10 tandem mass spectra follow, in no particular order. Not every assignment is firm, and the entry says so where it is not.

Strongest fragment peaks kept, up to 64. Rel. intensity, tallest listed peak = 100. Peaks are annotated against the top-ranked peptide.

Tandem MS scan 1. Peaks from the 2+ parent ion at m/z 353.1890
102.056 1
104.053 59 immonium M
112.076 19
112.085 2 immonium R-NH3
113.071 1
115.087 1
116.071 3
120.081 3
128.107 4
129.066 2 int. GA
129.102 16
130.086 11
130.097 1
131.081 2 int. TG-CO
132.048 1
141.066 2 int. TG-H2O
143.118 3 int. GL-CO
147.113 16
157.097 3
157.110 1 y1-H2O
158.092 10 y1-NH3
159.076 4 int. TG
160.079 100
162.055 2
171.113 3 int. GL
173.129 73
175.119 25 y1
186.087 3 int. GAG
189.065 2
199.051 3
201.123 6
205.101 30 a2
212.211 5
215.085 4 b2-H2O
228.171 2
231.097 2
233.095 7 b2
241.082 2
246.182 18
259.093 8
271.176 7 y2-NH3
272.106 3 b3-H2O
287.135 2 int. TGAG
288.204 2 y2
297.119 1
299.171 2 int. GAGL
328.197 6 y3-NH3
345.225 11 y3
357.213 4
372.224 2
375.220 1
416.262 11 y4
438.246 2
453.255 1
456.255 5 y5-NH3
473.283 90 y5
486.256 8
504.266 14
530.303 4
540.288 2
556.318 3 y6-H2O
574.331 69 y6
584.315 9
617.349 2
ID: MTGAGLR
Chance of being right: 0.98
Residues whose order the peaks leave open: none

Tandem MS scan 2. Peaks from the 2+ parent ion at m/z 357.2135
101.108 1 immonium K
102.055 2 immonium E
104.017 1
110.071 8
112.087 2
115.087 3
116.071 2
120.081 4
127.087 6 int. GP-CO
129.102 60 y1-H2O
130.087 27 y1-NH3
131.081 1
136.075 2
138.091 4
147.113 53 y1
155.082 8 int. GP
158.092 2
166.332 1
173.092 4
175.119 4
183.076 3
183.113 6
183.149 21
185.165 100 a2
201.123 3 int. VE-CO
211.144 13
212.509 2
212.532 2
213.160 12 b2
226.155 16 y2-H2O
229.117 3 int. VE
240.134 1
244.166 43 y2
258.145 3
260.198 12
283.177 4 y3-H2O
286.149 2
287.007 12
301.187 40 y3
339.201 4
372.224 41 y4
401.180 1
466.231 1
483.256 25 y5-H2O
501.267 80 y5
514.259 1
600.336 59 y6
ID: LVEAGPK
Chance of being right: 0.98
Residues whose order the peaks leave open: none

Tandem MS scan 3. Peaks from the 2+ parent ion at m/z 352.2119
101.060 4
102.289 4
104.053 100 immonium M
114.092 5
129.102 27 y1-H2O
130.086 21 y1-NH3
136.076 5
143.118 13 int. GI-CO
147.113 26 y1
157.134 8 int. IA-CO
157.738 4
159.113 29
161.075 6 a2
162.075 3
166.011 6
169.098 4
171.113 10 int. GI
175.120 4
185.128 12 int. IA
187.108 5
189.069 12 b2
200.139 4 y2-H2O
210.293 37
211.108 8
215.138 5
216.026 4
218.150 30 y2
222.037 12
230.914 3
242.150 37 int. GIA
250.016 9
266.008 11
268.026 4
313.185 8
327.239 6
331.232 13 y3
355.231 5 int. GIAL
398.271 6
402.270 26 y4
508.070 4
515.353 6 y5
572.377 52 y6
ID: MGIALAK
Chance of being right: 0.95
Residues whose order the peaks leave open: none

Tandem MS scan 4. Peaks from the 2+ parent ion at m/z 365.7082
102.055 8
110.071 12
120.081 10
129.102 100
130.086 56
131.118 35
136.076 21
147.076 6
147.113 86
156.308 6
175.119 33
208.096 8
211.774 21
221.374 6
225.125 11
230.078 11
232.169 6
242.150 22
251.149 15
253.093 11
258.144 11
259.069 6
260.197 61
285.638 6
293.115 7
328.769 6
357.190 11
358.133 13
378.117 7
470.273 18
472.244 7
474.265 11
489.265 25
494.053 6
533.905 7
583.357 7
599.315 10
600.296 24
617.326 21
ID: no peptide assigned

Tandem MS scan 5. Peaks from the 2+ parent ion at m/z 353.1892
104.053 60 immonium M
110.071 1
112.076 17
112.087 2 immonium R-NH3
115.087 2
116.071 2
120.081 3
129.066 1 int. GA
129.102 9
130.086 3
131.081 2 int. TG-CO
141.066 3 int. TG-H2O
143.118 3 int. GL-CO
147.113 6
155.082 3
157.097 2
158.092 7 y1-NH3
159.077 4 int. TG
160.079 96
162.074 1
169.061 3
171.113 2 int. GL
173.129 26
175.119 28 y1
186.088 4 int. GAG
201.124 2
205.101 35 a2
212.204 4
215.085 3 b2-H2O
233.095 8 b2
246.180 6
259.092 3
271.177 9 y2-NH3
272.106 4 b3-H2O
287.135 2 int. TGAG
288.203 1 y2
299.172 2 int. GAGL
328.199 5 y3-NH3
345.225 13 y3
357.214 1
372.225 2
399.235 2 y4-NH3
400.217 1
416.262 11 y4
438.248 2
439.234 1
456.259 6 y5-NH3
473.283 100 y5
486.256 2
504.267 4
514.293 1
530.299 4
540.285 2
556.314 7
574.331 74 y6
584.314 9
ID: MTGAGLR
Chance of being right: 0.95
Residues whose order the peaks leave open: none

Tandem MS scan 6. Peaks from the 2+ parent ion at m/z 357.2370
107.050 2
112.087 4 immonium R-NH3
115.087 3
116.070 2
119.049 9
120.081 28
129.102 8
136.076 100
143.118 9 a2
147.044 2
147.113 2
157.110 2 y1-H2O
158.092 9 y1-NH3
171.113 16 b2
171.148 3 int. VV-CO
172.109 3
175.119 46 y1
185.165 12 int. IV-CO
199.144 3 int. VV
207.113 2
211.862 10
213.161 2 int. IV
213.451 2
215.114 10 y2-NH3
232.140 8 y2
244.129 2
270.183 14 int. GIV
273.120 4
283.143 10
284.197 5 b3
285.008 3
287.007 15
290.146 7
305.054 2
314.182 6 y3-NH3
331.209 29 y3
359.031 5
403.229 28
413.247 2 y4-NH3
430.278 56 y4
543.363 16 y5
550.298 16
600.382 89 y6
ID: IGIVVGR
Chance of being right: 0.98
Residues whose order the peaks leave open: none

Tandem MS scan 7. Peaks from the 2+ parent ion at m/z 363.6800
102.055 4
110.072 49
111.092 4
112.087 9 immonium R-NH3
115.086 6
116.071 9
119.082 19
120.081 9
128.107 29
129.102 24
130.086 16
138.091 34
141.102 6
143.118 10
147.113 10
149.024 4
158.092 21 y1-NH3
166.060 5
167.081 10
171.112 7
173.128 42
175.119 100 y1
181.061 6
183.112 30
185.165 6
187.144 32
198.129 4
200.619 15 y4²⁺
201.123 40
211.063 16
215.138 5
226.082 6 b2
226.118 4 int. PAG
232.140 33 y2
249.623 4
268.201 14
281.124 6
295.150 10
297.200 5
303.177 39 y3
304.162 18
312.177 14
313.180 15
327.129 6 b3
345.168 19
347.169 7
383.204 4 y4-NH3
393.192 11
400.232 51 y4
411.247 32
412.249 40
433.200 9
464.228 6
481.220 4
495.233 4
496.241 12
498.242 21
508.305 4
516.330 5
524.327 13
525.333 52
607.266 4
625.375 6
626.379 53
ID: (-17.03)-QNTPAGR
Chance of being right: 0.90
Residues whose order the peaks leave open: Q1-N2

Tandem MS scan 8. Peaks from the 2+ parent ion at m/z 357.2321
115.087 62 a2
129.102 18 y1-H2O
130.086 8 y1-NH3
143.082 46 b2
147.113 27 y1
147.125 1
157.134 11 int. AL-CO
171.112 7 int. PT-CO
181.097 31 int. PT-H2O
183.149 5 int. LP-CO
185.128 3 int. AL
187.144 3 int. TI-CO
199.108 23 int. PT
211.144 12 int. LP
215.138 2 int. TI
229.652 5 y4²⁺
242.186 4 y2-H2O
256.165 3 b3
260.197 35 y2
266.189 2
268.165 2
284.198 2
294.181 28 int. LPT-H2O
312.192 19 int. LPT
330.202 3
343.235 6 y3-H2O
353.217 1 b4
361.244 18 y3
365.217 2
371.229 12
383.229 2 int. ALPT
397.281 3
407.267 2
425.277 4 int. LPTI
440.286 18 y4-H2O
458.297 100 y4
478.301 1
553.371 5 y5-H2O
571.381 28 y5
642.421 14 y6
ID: AALPTIK
Chance of being right: 0.95
Residues whose order the peaks leave open: none

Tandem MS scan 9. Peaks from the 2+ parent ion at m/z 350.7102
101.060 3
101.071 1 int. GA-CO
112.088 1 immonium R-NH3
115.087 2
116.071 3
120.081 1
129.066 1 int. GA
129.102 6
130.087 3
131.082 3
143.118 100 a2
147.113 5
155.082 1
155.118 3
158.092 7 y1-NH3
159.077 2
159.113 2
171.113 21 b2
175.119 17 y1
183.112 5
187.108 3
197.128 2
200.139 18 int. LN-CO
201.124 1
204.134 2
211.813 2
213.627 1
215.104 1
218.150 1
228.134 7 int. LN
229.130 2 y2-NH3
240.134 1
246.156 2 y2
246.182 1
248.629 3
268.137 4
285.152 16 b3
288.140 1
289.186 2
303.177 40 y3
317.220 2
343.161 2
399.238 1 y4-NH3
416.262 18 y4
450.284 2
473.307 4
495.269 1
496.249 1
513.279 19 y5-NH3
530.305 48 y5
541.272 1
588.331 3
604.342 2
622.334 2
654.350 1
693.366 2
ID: GLNIGAR
Chance of being right: 0.80
Also possible: other - 0.20

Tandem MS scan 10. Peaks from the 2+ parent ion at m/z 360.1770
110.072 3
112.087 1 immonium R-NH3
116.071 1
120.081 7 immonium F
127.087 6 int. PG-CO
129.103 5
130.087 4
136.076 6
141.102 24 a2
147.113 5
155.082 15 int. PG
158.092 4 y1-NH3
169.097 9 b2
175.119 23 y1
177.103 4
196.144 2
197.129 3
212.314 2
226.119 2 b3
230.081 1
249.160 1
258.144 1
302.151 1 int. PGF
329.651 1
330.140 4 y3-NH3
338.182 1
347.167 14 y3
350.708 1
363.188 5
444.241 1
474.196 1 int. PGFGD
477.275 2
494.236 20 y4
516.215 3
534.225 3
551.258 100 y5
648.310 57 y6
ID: APGFGDR
Chance of being right: 0.90
Residues whose order the peaks leave open: G5-D6

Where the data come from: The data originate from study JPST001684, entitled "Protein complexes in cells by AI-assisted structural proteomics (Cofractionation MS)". Taxon: Bacillus subtilis subsp. subtilis str. 168. The study maps protein–protein interactions in Bacillus subtilis by combining in-cell crosslinking MS, co-fractionation MS and AlphaFold-Multimer structure prediction. In this co-fractionation dataset, lysates of cells crosslinked in vivo with DSSO and of untreated cells (three replicates each) were separated by size exclusion chromatography and fractions analysed by label-free LC-MS/MS to compare co-elution profiles. Recorded for this sample: strain: 168. Enzymatic digestion was performed using trypsin. The peptides were measured on Q Exactive.